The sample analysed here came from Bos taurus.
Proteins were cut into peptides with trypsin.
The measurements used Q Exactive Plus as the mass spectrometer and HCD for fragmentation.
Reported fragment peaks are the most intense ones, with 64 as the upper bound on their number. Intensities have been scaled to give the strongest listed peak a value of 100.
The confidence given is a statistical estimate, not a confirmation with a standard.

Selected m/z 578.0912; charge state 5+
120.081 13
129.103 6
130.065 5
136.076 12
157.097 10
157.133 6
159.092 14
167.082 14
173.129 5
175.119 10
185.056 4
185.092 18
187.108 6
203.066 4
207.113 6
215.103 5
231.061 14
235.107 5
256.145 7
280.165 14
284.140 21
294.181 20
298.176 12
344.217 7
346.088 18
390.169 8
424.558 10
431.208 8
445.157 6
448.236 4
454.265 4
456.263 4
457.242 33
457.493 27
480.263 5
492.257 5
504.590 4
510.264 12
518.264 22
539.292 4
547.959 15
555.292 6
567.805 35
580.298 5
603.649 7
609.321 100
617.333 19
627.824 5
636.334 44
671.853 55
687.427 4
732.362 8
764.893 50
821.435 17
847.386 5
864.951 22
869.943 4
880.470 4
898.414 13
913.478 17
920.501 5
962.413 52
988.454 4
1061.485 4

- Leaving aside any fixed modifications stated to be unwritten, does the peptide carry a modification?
  Yes, the peptide is modified: oxidation on M2.

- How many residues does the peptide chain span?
  A total of 25 residues.

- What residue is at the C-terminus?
  Arginine, symbol R.

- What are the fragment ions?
  y16+++ (609.321) | y12++ (671.853) | b8 (962.413) | y13++ (764.893) | y11++ (636.334) | y10++ (567.805) | y8-NH3++ (457.242) | y15++ (864.951) | b4 (518.264) | b5 (617.333) | PS internal (185.092) | DDD internal (346.088) | y16++ (913.478) | y14++ (821.435) | y14+++ (547.959) | PS-H2O internal (167.082) | imm(W) (159.092) | DD internal (231.061) | PSL-H2O internal (280.165) | b8-CH4SO (898.414) | imm(F) (120.081) | y13+++ (510.264) | PSL internal (298.176) | y11+++ (424.558) | y1 (175.119) | PS-CO internal (157.097) | M[Oxidation]EI internal (390.169) | b6 (732.362) | y6++ (344.217) | VDDD internal (445.157) | PSLWA internal (555.292) | SV internal (187.108) | b7 (847.386) | y11-NH3++ (627.824) | VD internal (215.103) | y6 (687.427) | y9++ (539.292) | DD-CO internal (203.066) | b4-CH4SO (454.265) | y12+++ (448.236) | b9 (1061.485)

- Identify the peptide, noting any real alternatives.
  KM[Oxidation]EIVDDDVPSLWAHGFQDRVASVR 0.99

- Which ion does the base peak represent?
  The peak at m/z 609.321 is y16+++: the last 16 residues (PSLWAHGFQDRVASVR), charge 3+.

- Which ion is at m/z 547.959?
  Ion: y14+++. m/z: 547.959. Corresponds to the last 14 residues (LWAHGFQDRVASVR), charge 3+.

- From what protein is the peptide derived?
  Beta-crystallin B3 (CRYBB3, P19141), residues 128 to 152.

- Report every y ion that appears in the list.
  y1, y6, y9, y10, y11, y12, y13, y14, y15 and y16.